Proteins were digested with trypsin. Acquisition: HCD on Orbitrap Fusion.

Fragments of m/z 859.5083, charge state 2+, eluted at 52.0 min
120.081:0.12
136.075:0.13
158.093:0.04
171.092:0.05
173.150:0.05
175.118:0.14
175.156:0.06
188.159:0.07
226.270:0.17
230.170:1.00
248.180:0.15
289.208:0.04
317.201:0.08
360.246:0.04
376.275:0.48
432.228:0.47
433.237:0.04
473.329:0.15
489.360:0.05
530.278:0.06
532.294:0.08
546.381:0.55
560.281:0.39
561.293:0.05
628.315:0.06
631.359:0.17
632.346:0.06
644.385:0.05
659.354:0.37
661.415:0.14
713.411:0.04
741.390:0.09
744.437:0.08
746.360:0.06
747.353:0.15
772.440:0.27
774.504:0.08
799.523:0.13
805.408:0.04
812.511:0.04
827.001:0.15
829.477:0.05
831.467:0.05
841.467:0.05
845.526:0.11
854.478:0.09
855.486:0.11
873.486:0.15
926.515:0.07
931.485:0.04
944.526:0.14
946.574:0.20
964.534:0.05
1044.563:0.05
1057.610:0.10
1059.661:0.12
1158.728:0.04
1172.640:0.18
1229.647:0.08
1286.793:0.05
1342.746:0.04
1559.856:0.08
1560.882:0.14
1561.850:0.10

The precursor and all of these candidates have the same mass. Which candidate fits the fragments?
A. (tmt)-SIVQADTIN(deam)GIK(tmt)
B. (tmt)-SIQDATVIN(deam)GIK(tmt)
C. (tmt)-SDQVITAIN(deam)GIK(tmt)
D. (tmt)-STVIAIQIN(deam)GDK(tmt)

Answer: C
Compare the matched b and y ions: 11 for A, 11 for B, 21 for C and 3 for D.

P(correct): 99%
Peak identities: cleaved tag 230.170, a(1) 289.208, b(1) 317.201, y(1) 376.275, b(2) 432.228, y(2) 489.360, a(3) 532.294, y(3) 546.381, b(3) 560.281, a(4) 631.359, y(4)-NH3 644.385, b(4) 659.354, y(4) 661.415, b(5) 772.440, y(5) 774.504, y(6) 845.526, b(6)-H2O 855.486, b(6) 873.486, b(7)-H2O 926.515, b(7) 944.526, y(7) 946.574, b(8) 1057.610, y(8) 1059.661, y(9) 1158.728, b(9) 1172.640, b(10) 1229.647, y(10) 1286.793, b(11) 1342.746